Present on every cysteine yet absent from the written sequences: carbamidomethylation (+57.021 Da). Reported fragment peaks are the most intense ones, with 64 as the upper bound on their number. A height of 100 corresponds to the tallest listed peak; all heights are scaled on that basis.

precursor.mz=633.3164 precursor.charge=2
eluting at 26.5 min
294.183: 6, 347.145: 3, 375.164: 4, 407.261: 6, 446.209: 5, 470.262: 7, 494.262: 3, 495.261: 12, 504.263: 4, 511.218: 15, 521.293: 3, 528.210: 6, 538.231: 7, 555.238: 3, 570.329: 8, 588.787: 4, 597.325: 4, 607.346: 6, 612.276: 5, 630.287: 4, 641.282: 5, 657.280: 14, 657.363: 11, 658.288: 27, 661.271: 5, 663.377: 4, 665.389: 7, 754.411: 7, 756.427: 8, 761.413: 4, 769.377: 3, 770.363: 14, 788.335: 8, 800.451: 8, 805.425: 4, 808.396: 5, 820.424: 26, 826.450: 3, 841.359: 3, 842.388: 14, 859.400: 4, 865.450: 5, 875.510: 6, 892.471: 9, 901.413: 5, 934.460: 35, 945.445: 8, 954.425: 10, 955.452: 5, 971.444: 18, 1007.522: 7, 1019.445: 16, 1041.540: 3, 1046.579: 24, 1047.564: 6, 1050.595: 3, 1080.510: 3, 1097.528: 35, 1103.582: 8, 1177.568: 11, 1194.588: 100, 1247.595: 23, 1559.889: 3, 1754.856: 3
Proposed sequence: APYNYSYIFK, very high
Elemental formula: C63H84N12O16
Matched intensity: 43%
Bonds covered: 8 of 9
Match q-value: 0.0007
Source protein: Ras-related protein Rab-14 (Rab14, Q91V41)
Location: 4-13
Precursor neutral mass: 1264.618 Da
Termini: one end was not made by the enzyme
Order not fixed by the main ion series: F9-K10
Explained peaks:
1194.588 y9
1097.528 y8
934.460 y7
820.424 y6
657.363 y5
1177.568 y9-NH3
954.425 b8-H2O
570.329 y4
538.231 int(PYNY)
407.261 y3
528.210 int(YNYS)
294.183 y2
446.209 b4
375.164 int(PYN)
588.787 y9-H2O++
841.359 b7-H2O
1080.510 y8-NH3

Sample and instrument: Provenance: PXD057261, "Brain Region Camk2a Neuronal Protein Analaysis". The sample comes from Mus musculus. Camk2a+ excitatory neurons in mice were labelled in vivo with a cell-type-specific BONCAT tool (mutant PheRS expressed under Camk2a-Cre), brain regions were dissected, and labelled nascent proteins were enriched and analysed by LC-MS. These runs compare cortex from a BONCAT transgenic mouse with a wild-type background control to identify labelled neuronal proteins. Recorded for this sample: extract: BONCAT-labelled protein enrichment (DBCO beads). Peptides were produced with trypsin as the protease. These spectra were measured on timsTOF Pro.